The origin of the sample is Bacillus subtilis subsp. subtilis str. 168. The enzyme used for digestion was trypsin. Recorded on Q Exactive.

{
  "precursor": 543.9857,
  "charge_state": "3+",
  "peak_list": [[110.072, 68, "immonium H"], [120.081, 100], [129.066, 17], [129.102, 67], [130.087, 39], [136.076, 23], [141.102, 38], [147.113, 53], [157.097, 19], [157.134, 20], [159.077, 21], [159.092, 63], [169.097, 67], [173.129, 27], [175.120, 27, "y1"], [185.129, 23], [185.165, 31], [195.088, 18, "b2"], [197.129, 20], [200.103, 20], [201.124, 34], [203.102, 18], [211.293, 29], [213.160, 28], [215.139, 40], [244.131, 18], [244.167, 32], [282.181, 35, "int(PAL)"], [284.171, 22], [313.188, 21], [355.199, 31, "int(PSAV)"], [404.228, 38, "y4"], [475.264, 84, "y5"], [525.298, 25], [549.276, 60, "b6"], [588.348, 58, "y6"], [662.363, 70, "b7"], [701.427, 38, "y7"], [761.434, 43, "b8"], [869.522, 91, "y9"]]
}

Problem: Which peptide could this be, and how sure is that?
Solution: GHPSAVIVPALIASAAR
Confidence: secure, 99%
Next best: n/a

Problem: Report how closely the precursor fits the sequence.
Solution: The m/z should be 543.9860 in theory, so the error is -0.6 ppm.

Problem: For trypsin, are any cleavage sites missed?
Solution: No missed cleavages.

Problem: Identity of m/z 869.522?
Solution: Peak at m/z 869.522, assigned y9: the last 9 residues (PALIASAAR), charge 1+.

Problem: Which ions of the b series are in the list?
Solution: b2, b6, b7 and b8.